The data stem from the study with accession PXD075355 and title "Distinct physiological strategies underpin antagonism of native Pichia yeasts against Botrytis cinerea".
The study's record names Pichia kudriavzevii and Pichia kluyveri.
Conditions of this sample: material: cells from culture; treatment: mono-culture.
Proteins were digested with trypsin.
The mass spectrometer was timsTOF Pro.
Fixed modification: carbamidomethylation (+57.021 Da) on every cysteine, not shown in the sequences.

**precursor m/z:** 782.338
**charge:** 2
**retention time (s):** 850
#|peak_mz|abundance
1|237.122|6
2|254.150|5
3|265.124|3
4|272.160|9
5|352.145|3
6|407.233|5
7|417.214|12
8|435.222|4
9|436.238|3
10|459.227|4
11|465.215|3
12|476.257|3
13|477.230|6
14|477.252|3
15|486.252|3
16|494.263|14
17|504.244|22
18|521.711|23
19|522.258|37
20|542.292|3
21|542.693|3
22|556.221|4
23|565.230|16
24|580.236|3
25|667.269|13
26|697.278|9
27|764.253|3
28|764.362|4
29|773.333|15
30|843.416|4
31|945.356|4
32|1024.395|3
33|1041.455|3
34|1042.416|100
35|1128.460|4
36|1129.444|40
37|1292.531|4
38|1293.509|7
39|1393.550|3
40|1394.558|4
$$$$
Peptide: GLTYSPYN[+0.9840]SDGTCK (50%); GITYSPYN[+0.9840]SDGTCK (50%)
Neutral mass: 1562.661 Da
Assigned peaks, taking the likeliest candidate: y4 (465.215); y5 (580.236); y6 (667.269); y8 (945.356); y9 (1042.416); y9++ (521.711); y10 (1129.444); y10++ (565.230); y11 (1292.531); y12 (1393.550); y12++ (697.278); b3 (272.160); b4 (435.222); b5 (522.258); y9-H2O (1024.395); y10-H2O++ (556.221); b3-H2O (254.150); b4-H2O (417.214); b5-H2O (504.244); b7-H2O (764.362); a5 (494.263); p-H2O++ (773.333); y12 13C (1394.558)